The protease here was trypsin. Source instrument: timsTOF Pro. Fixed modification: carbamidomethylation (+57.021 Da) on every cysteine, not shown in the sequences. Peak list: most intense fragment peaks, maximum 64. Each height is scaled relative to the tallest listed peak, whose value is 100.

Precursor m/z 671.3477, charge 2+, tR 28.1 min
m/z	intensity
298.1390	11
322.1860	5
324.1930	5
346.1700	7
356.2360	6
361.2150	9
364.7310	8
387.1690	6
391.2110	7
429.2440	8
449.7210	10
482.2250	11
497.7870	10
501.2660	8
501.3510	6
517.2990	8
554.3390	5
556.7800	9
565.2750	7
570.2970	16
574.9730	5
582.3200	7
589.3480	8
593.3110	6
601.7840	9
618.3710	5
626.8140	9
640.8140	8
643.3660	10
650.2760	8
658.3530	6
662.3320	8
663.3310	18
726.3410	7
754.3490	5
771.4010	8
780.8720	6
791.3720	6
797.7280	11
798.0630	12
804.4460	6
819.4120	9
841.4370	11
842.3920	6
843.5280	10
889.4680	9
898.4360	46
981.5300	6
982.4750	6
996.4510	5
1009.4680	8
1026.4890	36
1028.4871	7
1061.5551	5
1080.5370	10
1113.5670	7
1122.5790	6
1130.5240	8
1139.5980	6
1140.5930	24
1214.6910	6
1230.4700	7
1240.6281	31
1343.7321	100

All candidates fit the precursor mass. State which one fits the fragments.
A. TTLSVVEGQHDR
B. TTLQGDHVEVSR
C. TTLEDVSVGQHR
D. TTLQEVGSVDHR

B fits best.

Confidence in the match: 99%
Interpreted peaks:
y3	361.22
y8^2+	449.72
b9-H2O^2+	482.23
b5	501.27
y10^2+	570.30
parent-H2O^2+	662.33
y8	898.44
y9-NH3	1009.47
y9	1026.49
b10	1080.54
y10	1139.60
y11	1240.63